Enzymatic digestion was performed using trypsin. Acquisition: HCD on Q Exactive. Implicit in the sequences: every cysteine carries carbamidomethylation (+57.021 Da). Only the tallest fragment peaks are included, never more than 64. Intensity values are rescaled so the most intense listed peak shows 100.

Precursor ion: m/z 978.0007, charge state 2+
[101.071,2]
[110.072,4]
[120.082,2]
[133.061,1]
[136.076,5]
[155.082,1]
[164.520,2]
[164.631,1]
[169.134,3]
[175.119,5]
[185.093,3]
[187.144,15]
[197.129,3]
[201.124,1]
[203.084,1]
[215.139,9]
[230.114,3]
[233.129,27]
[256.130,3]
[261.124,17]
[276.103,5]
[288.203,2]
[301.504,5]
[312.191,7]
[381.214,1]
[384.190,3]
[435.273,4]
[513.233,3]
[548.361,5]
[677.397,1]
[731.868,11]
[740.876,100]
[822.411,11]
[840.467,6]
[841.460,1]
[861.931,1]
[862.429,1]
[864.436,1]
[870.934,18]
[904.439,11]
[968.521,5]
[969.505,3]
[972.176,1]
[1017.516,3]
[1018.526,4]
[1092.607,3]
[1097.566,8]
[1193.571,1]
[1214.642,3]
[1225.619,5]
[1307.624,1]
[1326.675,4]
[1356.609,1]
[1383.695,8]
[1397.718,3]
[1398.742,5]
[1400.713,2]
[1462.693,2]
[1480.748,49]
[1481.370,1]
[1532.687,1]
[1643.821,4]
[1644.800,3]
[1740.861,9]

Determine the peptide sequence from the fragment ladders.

Precursor neutral mass is 1953.987 Da (m/z 978.0007, charge state 2+).

Reading the y ions from the C-terminus, with water plus a proton (19.018) as the start:
y1 175.119: +156.101 = R
y2 288.203: +113.084 = L/I
y3 435.273: +147.070 = F
y4 548.361: +113.088 = L/I
y5 677.397: +129.036 = E
y6 840.467: +163.070 = Y
y7 968.521: +128.054 = Q
y8 1097.566: +129.045 = E
y9 1225.619: +128.053 = Q
y10 1326.675: +101.056 = T
y11 1383.695: +57.020 = G
y12 1480.748: +97.053 = P
y13 1643.821: +163.073 = Y
y14 1740.861: +97.040 = P
From the last y ion to the intact peptide (MH+): 214.13 = a gap that may be L/I + T (this step gives no order)

b series, N-terminal residue first, counted from a proton (1.007):
b2 215.139: +214.132 = a gap that may be L/I + T (this step gives no order)
b3 312.191: +97.052 = P

From these steps alone: <214.132>PYPGTQEQYELFLR. Read L as L or I.

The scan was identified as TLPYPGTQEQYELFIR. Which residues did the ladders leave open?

TL weighs 214.132, for the gap of 214.132.
The peptide's calculated mass is 1953.984 Da.

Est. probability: 0.99
Ions assigned: 175.119 [y_1], 288.203 [y_2], 435.273 [y_3], 548.361 [y_4], 677.397 [y_5], 840.467 [y_6], 968.521 [y_7], 1097.566 [y_8], 1225.619 [y_9], 1326.675 [y_10], 1383.695 [y_11], 1480.748 [y_12], 740.876 [y_12²⁺], 1643.821 [y_13], 822.411 [y_13²⁺], 1740.861 [y_14], 870.934 [y_14²⁺], 215.139 [b_2], 312.191 [b_3], 731.868 [y_12-H2O²⁺], 861.931 [y_14-H2O²⁺], 862.429 [y_14-NH3²⁺], 197.129 [b_2-H2O], 187.144 [a_2], 155.082 [int PG], 230.114 [int TQ], 233.129 [int PY-CO], 256.130 [int PGT], 261.124 [int PY], 384.190 [int PGTQ], 513.233 [int PGTQE], 101.071 [Imm-Q], 120.082 [Imm-F], 136.076 [Imm-Y]